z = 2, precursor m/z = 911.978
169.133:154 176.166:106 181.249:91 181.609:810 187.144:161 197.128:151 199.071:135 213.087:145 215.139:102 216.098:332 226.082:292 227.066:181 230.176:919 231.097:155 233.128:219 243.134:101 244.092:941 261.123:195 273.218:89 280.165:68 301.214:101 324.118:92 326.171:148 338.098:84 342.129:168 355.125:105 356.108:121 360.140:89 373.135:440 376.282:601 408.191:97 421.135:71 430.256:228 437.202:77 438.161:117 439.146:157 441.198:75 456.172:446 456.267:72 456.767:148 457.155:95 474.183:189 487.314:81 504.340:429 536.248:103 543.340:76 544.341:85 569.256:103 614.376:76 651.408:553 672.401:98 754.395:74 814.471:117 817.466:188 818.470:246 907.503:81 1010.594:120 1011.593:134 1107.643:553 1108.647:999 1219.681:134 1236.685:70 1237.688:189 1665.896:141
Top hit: NEETLEPVPYFQK(tmt)
Conf.: secure
Modified residues: a TMT 6/10/11-plex tag on K13 | Molecular formula: C81[13C]4H128N17[15N]O26 | Cleavages seen: 10 of 12 | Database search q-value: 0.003 | Source protein: Uracil phosphoribosyltransferase (upp, P0A8F2) | Protein's organism: Escherichia coli | Observed mass: 1821.941 Da
Peak labels:
169.133: int(PV-CO)
187.144: int(TL-CO)
197.128: int(PV)
213.087: int(ET-H2O)
215.139: int(TL)
216.098: a2
226.082: b2-H2O
227.066: b2-NH3
231.097: int(ET)
233.128: int(PY-CO)
243.134: int(LE)
244.092: b2
261.123: int(PY)
326.171: int(EPV)
342.129: int(EET-H2O)
355.125: b3-H2O
356.108: b3-NH3
360.140: int(EET)
373.135: b3
376.282: y1
408.191: int(PYF)
456.172: b4-H2O
457.155: b4-NH3
474.183: b4
487.314: y2-NH3
504.340: y2
536.248: int(PYFQ)
569.256: b5-H2O
651.408: y3
814.471: y4
1010.594: y6
1011.593: y6 isotope
1107.643: y7
1236.685: y8

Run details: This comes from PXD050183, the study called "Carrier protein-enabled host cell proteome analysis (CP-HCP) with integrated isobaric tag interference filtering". The sample was sourced from Escherichia coli. The digestion used trypsin. Spectra were recorded on Orbitrap Fusion using HCD fragmentation.